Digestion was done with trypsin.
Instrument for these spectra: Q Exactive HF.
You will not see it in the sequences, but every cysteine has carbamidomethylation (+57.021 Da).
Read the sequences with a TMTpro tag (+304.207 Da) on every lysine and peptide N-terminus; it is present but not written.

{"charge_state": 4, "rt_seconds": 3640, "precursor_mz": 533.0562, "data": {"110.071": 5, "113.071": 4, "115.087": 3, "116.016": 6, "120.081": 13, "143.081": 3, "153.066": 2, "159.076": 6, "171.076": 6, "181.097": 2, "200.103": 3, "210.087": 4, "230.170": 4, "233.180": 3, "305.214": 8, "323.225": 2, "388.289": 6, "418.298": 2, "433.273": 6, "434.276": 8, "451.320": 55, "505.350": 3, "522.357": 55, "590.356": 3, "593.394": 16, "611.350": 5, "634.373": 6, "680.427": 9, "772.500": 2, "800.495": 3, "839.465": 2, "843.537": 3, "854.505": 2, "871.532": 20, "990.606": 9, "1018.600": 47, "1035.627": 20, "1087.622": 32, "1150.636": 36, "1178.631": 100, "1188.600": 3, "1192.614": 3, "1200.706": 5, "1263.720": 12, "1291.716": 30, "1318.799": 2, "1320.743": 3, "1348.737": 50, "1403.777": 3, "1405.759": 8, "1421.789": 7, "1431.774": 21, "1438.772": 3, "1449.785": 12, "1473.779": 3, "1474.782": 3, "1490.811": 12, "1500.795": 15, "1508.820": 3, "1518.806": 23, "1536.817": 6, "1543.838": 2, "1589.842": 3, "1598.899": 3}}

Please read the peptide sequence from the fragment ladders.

The precursor appears at m/z 533.0562 with charge 4+; its neutral mass is 2128.196 Da.

The y series is read from the C-terminus and starts from water plus a proton (19.018):
y1 451.320: +432.302 = K(+304.21)
y2 522.357: +71.037 = A
y3 593.394: +71.037 = A
y4 680.427: +87.033 = S
Remainder from the last y ion to MH+: 1448.78 = an open gap

Starting from a proton (1.007), the b series reads from the N-terminus:
b2 590.356: +589.349 = a gap that fits E + R, or V + W, after taking off the terminal +304.21 (order open)
b4 800.495: +210.139 = a gap that fits L/I + P (order open)
b5 871.532: +71.037 = A
b6 1018.600: +147.068 = F
b7 1178.631: +160.031 = C(+57.02)
b8 1291.716: +113.085 = L/I
b9 1348.737: +57.021 = G
b10 1449.785: +101.048 = T
b11 1536.817: +87.032 = S
From the last b ion to the whole peptide (MH+, less water): 574.38 = an open gap

These steps get as far as [gap 589.349][gap 210.139]AFCLGTSAAK, leaving the gaps open. Any L could be I.

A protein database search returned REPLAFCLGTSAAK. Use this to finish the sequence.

589.349 = [+304.2071]-RE (calculated 589.351)
210.139 = PL (calculated 210.137)
The whole peptide comes to 2128.196 Da, against 2128.196 measured.

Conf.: secure
Annotated peaks:
* 451.320 = y1
* 522.357 = y2
* 593.394 = y3
* 680.427 = y4
* 590.356 = b2
* 800.495 = b4
* 871.532 = b5
* 1018.600 = b6
* 1178.631 = b7
* 1291.716 = b8
* 1348.737 = b9
* 1449.785 = b10
* 1536.817 = b11
* 854.505 = b5-NH3
* 1431.774 = b10-H2O
* 1518.806 = b11-H2O
* 1589.842 = b12-H2O
* 772.500 = a4
* 843.537 = a5
* 990.606 = a6
* 1150.636 = a7
* 1263.720 = a8
* 1320.743 = a9
* 1421.789 = a10
* 1508.820 = a11
* 115.087 = internal-AA-CO
* 143.081 = internal-AA
* 159.076 = internal-GT
* 120.081 = imm. F
* 305.214 = cleaved tag